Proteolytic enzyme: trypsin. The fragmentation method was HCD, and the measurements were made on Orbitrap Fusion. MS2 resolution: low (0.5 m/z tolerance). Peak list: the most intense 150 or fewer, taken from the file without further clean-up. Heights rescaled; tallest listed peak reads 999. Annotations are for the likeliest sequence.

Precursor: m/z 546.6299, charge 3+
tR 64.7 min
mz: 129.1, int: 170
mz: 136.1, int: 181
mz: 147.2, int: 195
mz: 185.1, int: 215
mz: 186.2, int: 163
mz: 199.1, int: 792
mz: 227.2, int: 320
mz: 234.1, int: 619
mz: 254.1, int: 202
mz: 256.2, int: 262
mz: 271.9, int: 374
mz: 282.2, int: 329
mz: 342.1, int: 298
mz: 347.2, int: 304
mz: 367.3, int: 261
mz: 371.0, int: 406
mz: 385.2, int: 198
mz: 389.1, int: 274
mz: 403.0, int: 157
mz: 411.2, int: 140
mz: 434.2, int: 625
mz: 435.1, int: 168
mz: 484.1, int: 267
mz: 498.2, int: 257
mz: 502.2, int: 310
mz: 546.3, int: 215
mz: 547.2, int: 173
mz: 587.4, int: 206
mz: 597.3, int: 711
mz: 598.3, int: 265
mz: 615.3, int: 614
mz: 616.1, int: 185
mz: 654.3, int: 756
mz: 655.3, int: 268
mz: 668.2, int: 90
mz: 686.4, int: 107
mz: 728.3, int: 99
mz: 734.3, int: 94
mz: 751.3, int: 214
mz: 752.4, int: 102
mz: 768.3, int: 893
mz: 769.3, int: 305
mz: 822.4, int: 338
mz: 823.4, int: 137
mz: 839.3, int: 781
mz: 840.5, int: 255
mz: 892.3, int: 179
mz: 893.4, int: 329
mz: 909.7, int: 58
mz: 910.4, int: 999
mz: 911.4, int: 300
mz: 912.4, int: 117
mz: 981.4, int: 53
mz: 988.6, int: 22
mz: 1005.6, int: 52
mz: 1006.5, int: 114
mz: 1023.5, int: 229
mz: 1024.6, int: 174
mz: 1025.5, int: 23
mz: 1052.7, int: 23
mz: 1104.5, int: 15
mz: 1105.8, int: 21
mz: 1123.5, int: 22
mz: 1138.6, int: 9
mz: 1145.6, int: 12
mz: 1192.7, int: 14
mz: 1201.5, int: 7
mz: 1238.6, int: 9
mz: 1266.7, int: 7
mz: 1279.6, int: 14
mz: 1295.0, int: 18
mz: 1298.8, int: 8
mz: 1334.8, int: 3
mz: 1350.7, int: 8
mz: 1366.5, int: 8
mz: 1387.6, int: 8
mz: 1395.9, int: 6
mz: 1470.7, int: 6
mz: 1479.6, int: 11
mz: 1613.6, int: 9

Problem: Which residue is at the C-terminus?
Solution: Lysine, written K.

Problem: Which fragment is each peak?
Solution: {"147.2": "y(1) +K", "234.1": "y(2) +S", "347.2": "y(3) +L", "434.2": "y(4) +S", "597.3": "y(5) +Y", "654.3": "y(6) +G", "768.3": "y(7) +N", "385.2": "y(7)^2", "839.3": "y(8) +A", "910.4": "y(9) +A", "1023.5": "y(10) +I", "227.2": "b(2) +LL", "342.1": "b(3) +D", "615.3": "b(6) +SSV", "728.3": "b(7) +I", "129.1": "y(1)-H2O", "751.3": "y(7)-NH3", "1005.6": "y(10)-H2O", "1006.5": "y(10)-NH3", "498.2": "b(5)-H2O", "199.1": "a(2)", "411.2": "b(4)-H2O or y(8)-H2O^2", "136.1": "Y immonium", "435.1": "y(4) M+1", "598.3": "y(5) M+1", "616.1": "b(6) M+1", "655.3": "y(6) M+1", "752.4": "y(7)-NH3 M+1", "769.3": "y(7) M+1", "840.5": "y(8) M+1", "911.4": "y(9) M+1", "1024.6": "y(10) M+1"}

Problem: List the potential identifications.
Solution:
1. LLDSSVIAANGYSLSK, probability 0.99

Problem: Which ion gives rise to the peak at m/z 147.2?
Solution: Peak at m/z 147.2, assigned y(1): the last residue (K), charge 1+.

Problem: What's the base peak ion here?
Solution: The peak at m/z 910.4 comes from y(9), that is, the last 9 residues (AANGYSLSK), charge 1+.

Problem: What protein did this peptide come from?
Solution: MGC86501 protein (zpy1.S, Q66IN3), residues 302 to 317 (not unique: other genes encoding it, 1).